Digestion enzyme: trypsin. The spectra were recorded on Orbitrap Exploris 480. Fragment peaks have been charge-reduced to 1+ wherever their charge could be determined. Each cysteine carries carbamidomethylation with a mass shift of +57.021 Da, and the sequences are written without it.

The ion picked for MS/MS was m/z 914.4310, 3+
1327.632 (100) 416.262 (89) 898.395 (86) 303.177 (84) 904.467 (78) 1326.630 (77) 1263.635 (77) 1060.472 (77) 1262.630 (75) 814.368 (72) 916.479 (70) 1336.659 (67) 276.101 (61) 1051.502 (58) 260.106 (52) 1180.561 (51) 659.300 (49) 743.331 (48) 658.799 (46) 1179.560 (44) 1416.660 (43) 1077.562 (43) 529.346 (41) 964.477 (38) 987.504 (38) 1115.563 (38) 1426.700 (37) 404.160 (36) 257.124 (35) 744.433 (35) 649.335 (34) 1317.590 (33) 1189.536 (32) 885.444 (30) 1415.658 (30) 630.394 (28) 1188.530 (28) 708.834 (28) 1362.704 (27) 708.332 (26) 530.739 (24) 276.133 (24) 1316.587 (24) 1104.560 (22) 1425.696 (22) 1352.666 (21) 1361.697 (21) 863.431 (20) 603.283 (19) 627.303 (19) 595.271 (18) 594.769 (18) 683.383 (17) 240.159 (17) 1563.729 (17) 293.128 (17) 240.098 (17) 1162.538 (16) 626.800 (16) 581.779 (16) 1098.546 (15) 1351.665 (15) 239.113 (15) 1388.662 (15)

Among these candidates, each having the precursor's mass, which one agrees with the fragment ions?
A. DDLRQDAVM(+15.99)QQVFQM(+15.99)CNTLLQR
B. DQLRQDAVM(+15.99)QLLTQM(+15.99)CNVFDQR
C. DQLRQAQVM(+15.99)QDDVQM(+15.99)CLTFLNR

It is A, DDLRQDAVM(+15.99)QQVFQM(+15.99)CNTLLQR. A count of matched b and y ions gives 20 for A, 2 for B and 1 for C.

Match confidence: confident, 99%
Labelled peaks: 257.124 int QQ, 276.101 int M(+15.99)Q, 276.133 int FQ, 303.177 y_2, 404.160 int M(+15.99)QQ, 416.262 y_3, 529.346 y_4, 530.739 b_9²⁺, 594.769 b_10²⁺, 595.271 b_10²⁺ iso1, 630.394 y_5, 658.799 b_11²⁺, 659.300 b_11²⁺ iso1, 708.332 b_12²⁺, 708.834 b_12²⁺ iso1, 743.331 b_6, 744.433 y_6, 814.368 b_7, 904.467 y_7, 987.504 y_8-CH4SO, 1051.502 y_8, 1060.472 b_9, 1115.563 y_9-CH4SO, 1162.538 y_9-NH3, 1179.560 y_9, 1180.561 y_9 iso1, 1188.530 b_10, 1189.536 b_10 iso1, 1262.630 y_10-CH4SO, 1263.635 y_10-CH4SO iso1, 1316.587 b_11, 1317.590 b_11 iso1, 1326.630 y_10, 1327.632 y_10 iso1, 1351.665 b_12-CH4SO, 1352.666 b_12-CH4SO iso1, 1361.697 y_11-CH4SO, 1362.704 y_11-CH4SO iso1, 1415.658 b_12, 1416.660 b_12 iso1, 1425.696 y_11, 1426.700 y_11 iso1